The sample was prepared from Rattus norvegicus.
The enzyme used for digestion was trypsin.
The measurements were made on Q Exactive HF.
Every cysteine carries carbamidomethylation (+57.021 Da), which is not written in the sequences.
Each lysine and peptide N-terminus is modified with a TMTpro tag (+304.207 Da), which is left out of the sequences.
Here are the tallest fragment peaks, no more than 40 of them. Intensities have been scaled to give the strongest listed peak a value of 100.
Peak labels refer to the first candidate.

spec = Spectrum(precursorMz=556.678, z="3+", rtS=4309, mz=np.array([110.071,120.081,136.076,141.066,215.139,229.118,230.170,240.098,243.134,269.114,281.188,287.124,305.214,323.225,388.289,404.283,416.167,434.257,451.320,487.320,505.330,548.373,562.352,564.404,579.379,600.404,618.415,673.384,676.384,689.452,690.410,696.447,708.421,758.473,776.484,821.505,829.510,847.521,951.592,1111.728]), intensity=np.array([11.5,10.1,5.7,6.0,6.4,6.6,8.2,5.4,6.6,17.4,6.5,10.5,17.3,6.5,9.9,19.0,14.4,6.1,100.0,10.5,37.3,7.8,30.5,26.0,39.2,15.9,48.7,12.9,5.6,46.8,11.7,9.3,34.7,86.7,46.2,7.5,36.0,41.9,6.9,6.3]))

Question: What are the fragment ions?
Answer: y1 +K 451.320, y2 +Q 579.379, y3 +E 708.421, y4 +L 821.505, b1 +V 404.283, b2 +T 505.330, b3 +L 618.415, b4 +A 689.452, b5 +S 776.484, b6 +A 847.521, y2-NH3 562.352, y3-H2O 690.410, b2-H2O 487.320, b3-H2O 600.404, b5-H2O 758.473, b6-H2O 829.510, int TL 215.139, int LE 243.134, intact tag 305.214

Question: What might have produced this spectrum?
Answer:
- VTLASALEQK [99%]

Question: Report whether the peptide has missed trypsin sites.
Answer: No missed sites.

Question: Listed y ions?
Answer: y1, y2, y3 and y4.

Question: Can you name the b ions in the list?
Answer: b1, b2, b3, b4, b5 and b6.

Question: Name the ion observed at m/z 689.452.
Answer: m/z 689.452 is b4: the first 4 residues (VTLA), charge 1+.